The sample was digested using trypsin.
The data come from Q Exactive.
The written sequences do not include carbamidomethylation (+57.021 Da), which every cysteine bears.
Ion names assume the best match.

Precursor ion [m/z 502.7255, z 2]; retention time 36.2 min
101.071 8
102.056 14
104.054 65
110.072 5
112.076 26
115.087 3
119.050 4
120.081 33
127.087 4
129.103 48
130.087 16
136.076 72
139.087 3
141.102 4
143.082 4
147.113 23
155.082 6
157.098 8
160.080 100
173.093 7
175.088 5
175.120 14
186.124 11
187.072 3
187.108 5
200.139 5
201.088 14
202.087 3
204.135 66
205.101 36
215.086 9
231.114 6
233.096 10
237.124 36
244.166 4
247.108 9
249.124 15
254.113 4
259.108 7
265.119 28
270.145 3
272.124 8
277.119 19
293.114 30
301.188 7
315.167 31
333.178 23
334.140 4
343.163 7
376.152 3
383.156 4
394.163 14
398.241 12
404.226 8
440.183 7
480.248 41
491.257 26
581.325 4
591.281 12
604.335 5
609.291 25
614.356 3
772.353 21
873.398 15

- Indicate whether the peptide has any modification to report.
  Nope.

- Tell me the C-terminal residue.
  K, that is, lysine.

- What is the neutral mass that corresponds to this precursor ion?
  The expression (m/z − 1.00728) × 2 evaluates to 1003.436 Da.

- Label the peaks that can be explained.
  147.113: y1 +K | 204.135: y2 +G | 333.178: y3 +E | 480.248: y4 +F | 609.291: y5 +E | 772.353: y6 +Y | 873.398: y7 +T | 233.096: b2 +MT | 129.103: y1-H2O | 130.087: y1-NH3 | 186.124: y2-H2O | 187.108: y2-NH3 | 315.167: y3-H2O | 591.281: y5-H2O | 215.086: b2-H2O | 205.101: a2 | 187.072: int(EG) | 237.124: int(TY-CO) | 247.108: int(TY-H2O) | 249.124: int(EF-CO) | 259.108: int(EF-H2O) | 265.119: int(TY) | 277.119: int(EF) | 293.114: int(YE) | 334.140: int(FEG) | 376.152: int(TYE-H2O) | 394.163: int(TYE) | 440.183: int(YEF) | 102.056: imm(E) | 104.054: imm(M) | 120.081: imm(F) | 136.076: imm(Y)

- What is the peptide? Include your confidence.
  MTYEFEGK (99%)